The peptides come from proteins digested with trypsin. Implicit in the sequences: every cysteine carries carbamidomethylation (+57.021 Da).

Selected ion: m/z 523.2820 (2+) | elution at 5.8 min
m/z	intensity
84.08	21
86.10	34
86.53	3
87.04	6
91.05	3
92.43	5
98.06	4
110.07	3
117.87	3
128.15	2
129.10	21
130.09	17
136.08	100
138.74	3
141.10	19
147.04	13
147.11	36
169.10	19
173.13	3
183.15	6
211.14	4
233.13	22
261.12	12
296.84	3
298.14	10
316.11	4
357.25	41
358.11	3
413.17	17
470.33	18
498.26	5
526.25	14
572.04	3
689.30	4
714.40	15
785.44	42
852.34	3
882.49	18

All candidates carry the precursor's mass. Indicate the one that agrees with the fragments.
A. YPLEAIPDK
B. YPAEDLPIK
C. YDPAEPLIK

The answer is B.

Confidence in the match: 99%
Peak identities:
84.08: Imm-K-NH3
86.10: Imm-L/I
129.10: y1-H2O
130.09: y1-NH3
136.08: Imm-Y
141.10: internal PA-CO
147.11: y1
169.10: internal PA
183.15: internal LP-CO
211.14: internal LP
233.13: a2
261.12: b2
298.14: internal PAE
316.11: internal AED
357.25: y3
413.17: internal PAED
470.33: y4
526.25: internal PAEDL
689.30: b6
714.40: y6
785.44: y7
882.49: y8